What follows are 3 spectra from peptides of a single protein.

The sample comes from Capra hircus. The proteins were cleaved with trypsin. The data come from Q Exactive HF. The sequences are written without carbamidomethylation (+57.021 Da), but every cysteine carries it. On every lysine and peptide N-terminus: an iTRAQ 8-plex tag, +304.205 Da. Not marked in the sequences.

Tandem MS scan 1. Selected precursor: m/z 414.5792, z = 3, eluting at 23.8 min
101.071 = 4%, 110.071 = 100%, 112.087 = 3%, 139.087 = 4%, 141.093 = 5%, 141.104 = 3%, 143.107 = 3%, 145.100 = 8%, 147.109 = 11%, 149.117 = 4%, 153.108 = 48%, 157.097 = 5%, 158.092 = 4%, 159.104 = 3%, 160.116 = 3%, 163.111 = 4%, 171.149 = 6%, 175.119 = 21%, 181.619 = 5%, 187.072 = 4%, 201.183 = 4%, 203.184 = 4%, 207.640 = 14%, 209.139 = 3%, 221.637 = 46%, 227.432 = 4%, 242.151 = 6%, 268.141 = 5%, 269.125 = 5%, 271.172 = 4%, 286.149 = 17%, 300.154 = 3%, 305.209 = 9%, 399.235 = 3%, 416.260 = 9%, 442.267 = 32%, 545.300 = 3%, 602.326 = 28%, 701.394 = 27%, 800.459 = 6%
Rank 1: HVVGEIQR (secure)
Annotated peaks:
110.071: Imm-H
221.637: b1 2+
442.267: b1
602.326: y5
701.394: y6
175.119: y1
286.149: y2-NH3
416.260: y3
305.209: tag ion
800.459: y7
242.151: IQ internal
157.097: VG internal
271.172: b2 2+
187.072: GE internal
158.092: y1-NH3
101.071: Imm-Q
112.087: Imm-R-NH3
399.235: y3-NH3
545.300: y4
300.154: GEI internal

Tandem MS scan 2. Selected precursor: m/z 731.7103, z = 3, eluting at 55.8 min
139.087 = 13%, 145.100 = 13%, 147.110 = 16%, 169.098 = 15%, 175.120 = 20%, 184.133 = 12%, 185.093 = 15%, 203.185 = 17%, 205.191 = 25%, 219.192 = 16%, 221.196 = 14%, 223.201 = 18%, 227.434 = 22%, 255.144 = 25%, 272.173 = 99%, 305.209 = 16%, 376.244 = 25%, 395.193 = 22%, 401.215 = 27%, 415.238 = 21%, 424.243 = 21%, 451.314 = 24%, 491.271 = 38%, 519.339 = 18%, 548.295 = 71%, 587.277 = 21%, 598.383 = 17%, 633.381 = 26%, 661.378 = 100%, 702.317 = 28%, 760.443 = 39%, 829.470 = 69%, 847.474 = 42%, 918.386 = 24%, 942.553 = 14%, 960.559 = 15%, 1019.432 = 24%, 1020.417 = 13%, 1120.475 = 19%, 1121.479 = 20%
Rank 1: ADGLVSLLTTSEDADEPR (secure)
Annotated peaks:
661.378: b4
272.173: y2
548.295: b3
829.470: b6-H2O
847.474: b6
760.443: b5
491.271: b2
702.317: y6
401.215: y3
376.244: b1
255.144: y2-NH3
918.386: y8
1019.432: y9
587.277: y5
175.120: y1
1121.479: y10 isotope
1120.475: y10
960.559: b7
942.553: b7-H2O

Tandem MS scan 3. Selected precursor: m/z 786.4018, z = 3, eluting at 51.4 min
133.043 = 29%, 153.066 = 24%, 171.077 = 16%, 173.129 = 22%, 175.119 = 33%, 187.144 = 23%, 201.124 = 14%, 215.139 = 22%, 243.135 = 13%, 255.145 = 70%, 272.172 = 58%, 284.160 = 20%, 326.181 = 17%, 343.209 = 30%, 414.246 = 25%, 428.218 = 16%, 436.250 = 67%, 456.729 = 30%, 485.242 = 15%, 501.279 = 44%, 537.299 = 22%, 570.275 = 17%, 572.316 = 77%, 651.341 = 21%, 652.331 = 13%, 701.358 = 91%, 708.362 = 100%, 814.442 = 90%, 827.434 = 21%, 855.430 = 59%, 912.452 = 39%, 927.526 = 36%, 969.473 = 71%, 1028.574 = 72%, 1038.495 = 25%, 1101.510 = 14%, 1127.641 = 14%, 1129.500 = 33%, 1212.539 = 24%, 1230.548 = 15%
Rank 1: MTGGGFGGCTVTLLEASAAPR (secure)
Annotated peaks:
708.362: b5
701.358: y7
814.442: y8
572.316: y6
1028.574: y10
969.473: b8
255.145: y2-NH3
436.250: b1
855.430: b6
272.172: y2
501.279: y5
912.452: b7
927.526: y9
1129.500: b9
175.119: y1
343.209: y3
133.043: Imm-C(cam)
414.246: y4
1212.539: b10-H2O
187.144: TL-CO internal
173.129: TV-CO internal
215.139: TL internal
537.299: b2
827.434: a6
651.341: b4
326.181: y3-NH3
1230.548: b10
201.124: TV internal
1127.641: y11
1101.510: a9
243.135: LE internal

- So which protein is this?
  Galactokinase (GALK1, A0A8C2RBT0).

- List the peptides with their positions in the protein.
  ADGLVSLLTTSEDADEPR (108-125), HVVGEIQR (319-326), MTGGGFGGCTVTLLEASAAPR (382-402).

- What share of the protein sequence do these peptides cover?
  11% of the protein: 47 of 431 residues.